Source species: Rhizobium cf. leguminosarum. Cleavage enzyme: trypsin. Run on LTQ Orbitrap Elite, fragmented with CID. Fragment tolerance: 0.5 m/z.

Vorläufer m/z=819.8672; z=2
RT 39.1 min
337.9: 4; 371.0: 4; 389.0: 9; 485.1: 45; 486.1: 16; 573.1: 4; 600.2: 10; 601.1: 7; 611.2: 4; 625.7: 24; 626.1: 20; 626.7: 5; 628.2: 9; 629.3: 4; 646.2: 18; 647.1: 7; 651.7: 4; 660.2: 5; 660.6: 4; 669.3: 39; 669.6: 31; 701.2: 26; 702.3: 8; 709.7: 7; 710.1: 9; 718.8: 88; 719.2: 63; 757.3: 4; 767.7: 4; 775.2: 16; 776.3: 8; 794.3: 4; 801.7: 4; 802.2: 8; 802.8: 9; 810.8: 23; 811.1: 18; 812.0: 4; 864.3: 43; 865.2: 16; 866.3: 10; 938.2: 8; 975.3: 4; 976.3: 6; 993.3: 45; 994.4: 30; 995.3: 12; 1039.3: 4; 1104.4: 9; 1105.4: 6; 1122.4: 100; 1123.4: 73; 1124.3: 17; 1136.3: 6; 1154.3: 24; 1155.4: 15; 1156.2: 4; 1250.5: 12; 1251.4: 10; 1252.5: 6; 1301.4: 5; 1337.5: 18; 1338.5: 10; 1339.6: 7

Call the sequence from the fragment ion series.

The neutral mass of the precursor (m/z 819.8672, 2+) is 1637.720 Da.

y ladder as read from the C-terminus, with water plus a proton (19.018) as the base:
y2 337.9: +318.9 = perhaps R + Y (order unknown)
y3 485.1: +147.2 = F
y4 600.2: +115.1 = D
y5 701.2: +101.0 = T
y6 864.3: +163.1 = Y
y7 993.3: +129.0 = E
y8 1122.4: +129.1 = E
y9 1250.5: +128.1 = K/Q
y10 1337.5: +87.0 = S
Intact peptide (MH+) less the final y ion: 301.2 = perhaps D + W (order unknown)

b series, read from the N-terminus, starting from a proton (1.007):
b(n) 389.0: +388.0 = a stretch of undetermined residues
b(n) 646.2: +257.2 = perhaps A + W, or C(+57.02) + P, or E + K/Q, or R + T (order unknown)
b(n) 775.2: +129.0 = E
b(n) 938.2: +163.0 = Y
b(n) 1039.3: +101.1 = T
b(n) 1154.3: +115.0 = D
b(n) 1301.4: +147.1 = F
From the last b ion up to MH+ less water: 319.3 = perhaps R + Y (order unknown)

That gives (301.2 Da)S(K/Q)EEYTDF(318.9 Da); these steps do not settle the rest.

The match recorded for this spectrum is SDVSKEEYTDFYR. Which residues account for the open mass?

301.2: SDV, 301.127 by calculation
318.9: YR, 319.164 by calculation
Peptide mass: 1637.721 Da (calculated).

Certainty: 99%
Ion assignments: 337.9 [y2], 371.0 [b4-H2O], 389.0 [b4], 485.1 [y3], 486.1 [y3 M+1], 600.2 [y4], 625.7 [y9 2+], 628.2 [b6-H2O], 646.2 [b6], 647.1 [b6 M+1], 660.2 [y10-H2O 2+], 669.3 [y10 2+], 701.2 [y5], 702.3 [y5 M+1], 709.7 [y11-H2O 2+], 718.8 [y11 2+], 757.3 [b7-H2O], 775.2 [b7], 810.8 [precursor-H2O 2+], 864.3 [y6], 865.2 [y6 M+1], 938.2 [b8], 975.3 [y7-H2O], 976.3 [y7-NH3], 993.3 [y7], 994.4 [y7 M+1], 1039.3 [b9], 1104.4 [y8-H2O], 1122.4 [y8], 1123.4 [y8 M+1], 1136.3 [b10-H2O], 1154.3 [b10], 1155.4 [b10 M+1], 1250.5 [y9], 1251.4 [y9 M+1], 1301.4 [b11], 1337.5 [y10], 1338.5 [y10 M+1]